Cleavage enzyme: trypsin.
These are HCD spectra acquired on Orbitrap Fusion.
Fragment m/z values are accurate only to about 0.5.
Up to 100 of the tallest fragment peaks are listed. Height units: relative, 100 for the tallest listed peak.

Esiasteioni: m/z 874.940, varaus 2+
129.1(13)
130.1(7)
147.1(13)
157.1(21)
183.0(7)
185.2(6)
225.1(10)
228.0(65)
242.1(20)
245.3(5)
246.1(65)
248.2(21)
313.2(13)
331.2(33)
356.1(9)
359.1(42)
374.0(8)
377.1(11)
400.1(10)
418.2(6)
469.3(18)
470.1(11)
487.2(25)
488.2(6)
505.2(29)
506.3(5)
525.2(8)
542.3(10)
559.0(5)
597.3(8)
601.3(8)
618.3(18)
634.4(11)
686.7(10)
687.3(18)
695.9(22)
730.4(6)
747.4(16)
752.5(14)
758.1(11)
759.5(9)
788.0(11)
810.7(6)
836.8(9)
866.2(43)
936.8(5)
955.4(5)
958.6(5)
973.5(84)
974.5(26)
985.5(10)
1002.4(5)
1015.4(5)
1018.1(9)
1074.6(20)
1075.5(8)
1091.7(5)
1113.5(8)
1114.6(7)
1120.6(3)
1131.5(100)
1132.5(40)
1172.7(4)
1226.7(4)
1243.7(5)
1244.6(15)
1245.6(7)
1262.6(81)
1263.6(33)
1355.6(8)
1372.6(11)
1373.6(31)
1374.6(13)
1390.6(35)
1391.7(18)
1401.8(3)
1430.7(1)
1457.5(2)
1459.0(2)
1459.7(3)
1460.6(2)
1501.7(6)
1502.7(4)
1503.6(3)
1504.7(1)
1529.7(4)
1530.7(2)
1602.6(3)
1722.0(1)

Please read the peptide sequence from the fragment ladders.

Precursor record: m/z 874.940 | charge 2+ | neutral mass 1747.865 Da.

y fragments, read from the C-terminus, starting with one water and one proton (19.018):
y2 248.2: +229.2 = a mass that would fit D + N, or K/Q + T
y3 377.1: +128.9 = E
y4 505.2: +128.1 = K/Q
y5 634.4: +129.2 = E
y6 747.4: +113.0 = L/I
y8 973.5: +226.1 = a mass that would fit E + P, or L/I + L/I
y9 1074.6: +101.1 = T
y10 1131.5: +56.9 = G
y11 1262.6: +131.1 = M
y12 1390.6: +128.0 = K/Q
Step from the final y ion to the whole peptide (MH+): 358.3 = a gap (residues unknown)

With a proton (1.007) as the starting point, the b ladder from the N-terminus reads:
b ion 246.1: +245.1 = a mass that would fit M + N
b ion 359.1: +113.0 = L/I
b ion 487.2: +128.1 = K/Q
b ion 618.3: +131.1 = M
b ion 1002.4: +384.1 = a gap (residues unknown)
b ion 1244.6: +242.2 = a mass that would fit E + L/I, or K/Q + N
b ion 1372.6: +128.0 = K/Q
b ion 1501.7: +129.1 = E
b ion 1602.6: +100.9 = T
Last b ion to MH+ minus water: 128.3 = K/Q

From these steps alone: [245.1 Da]L(K/Q)MGT[226.1 Da]LE(K/Q)ET(K/Q). Mass does not tell L from I, so L stands for either.

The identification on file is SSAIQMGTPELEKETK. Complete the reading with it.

SSA weighs 245.101, for the gap of 245.1.
PE weighs 226.095, for the gap of 226.1.
Whole peptide: calculated 1747.866 Da, measured 1747.865.

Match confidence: confident
Marked peaks: y(1)-H2O = 129.1; y(1) or a(2) = 147.1; b(2)-H2O = 157.1; b(3)-H2O = 228.0; b(3) = 246.1; y(2) = 248.2; a(4) = 331.2; b(4) = 359.1; y(3) = 377.1; b(5)-H2O = 469.3; b(5) = 487.2; y(4) = 505.2; y(4) iso1 = 506.3; b(6)-NH3 = 601.3; b(6) = 618.3; y(5) = 634.4; y(12) 2+ = 695.9; y(6)-NH3 = 730.4; y(6) = 747.4; y(13) 2+ = 752.5; y(14) 2+ = 788.0; prec-H2O 2+ = 866.2; y(8)-H2O = 955.4; y(8) = 973.5; y(8) iso1 = 974.5; b(10)-NH3 = 985.5; b(10) = 1002.4; y(9) = 1074.6; y(9) iso1 = 1075.5; y(10)-H2O = 1113.5; y(10) = 1131.5; y(10) iso1 = 1132.5; b(12) = 1244.6; y(11) = 1262.6; y(11) iso1 = 1263.6; b(13)-NH3 = 1355.6; b(13) = 1372.6; y(12)-NH3 = 1373.6; y(12)-NH3 iso1 = 1374.6; y(12) = 1390.6; y(12) iso1 = 1391.7; b(14) = 1501.7; b(14) iso1 = 1502.7; b(15) = 1602.6